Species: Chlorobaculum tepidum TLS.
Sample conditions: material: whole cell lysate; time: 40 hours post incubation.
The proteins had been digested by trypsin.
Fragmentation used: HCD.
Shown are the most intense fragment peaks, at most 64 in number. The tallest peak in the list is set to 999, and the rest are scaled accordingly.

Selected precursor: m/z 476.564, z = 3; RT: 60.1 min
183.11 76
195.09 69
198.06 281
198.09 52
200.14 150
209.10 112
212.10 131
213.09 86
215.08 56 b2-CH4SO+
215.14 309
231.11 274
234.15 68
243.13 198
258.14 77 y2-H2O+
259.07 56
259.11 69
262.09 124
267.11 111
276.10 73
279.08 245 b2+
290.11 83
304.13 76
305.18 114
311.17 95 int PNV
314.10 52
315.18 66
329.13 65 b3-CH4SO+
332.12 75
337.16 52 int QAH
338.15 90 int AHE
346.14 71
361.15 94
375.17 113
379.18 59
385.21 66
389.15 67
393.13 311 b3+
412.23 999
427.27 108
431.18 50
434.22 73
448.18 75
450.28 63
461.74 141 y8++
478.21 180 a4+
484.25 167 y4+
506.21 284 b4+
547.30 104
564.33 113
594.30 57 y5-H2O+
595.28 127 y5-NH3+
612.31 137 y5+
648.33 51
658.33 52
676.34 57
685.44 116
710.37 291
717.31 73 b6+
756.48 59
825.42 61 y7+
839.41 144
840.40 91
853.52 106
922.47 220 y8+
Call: M(+15.99)MNIPNVQAHEK, more likely than not, 70% / MM(+15.99)NIPNVQAHEK, less likely, 30%
Positional isomers that this scan does not fully resolve.
Source protein: NAD(P)-binding domain-containing protein (CT0483, Q8KF49)
Residues: 126-137
Protein's organism: Chlorobaculum tepidum
Measured neutral mass: 1426.670 Da